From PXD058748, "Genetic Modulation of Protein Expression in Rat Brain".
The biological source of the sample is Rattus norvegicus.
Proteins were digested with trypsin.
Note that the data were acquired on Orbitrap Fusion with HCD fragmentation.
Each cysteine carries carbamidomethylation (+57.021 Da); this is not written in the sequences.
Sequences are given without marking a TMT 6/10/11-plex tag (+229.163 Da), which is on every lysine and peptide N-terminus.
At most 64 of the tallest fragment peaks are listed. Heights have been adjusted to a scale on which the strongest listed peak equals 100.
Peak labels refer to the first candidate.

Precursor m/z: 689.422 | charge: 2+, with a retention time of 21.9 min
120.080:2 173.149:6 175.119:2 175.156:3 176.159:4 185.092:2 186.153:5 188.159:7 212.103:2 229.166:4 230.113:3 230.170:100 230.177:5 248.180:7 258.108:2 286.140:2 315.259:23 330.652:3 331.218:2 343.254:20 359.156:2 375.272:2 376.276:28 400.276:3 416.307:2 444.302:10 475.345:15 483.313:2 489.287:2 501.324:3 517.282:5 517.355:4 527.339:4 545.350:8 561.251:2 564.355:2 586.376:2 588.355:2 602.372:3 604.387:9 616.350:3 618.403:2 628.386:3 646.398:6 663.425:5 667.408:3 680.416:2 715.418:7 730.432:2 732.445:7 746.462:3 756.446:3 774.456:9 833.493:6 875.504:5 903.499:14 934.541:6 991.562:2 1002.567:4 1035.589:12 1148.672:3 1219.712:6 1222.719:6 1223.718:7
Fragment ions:
- TQ-H2O internal, 212.103
- TQ internal, 230.113
- tag ion, 230.170
- QE internal, 258.108
- a1, 315.259
- b1, 343.254
- TQE internal, 359.156
- y1, 376.276
- a2, 416.307
- b2, 444.302
- y2, 475.345
- a3, 517.355
- b3-H2O, 527.339
- b3, 545.350
- y3-H2O, 586.376
- y3, 604.387
- a4, 618.403
- b4-H2O, 628.386
- b4, 646.398
- parent-H2O++, 680.416
- y4-NH3, 715.418
- y4, 732.445
- a5, 746.462
- b5-H2O, 756.446
- b5, 774.456
- y5, 833.493
- a6, 875.504
- b6, 903.499
- y6, 934.541
- b7, 1002.567
- y7, 1035.589
Suggested sequence: ITTTQEVK
Estimated confidence: secure, 99%
Other contenders: none in contention
Chemical formula: C55[13C]8H110N12[15N]2O19 | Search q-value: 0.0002 | Observed mass: 1376.829 Da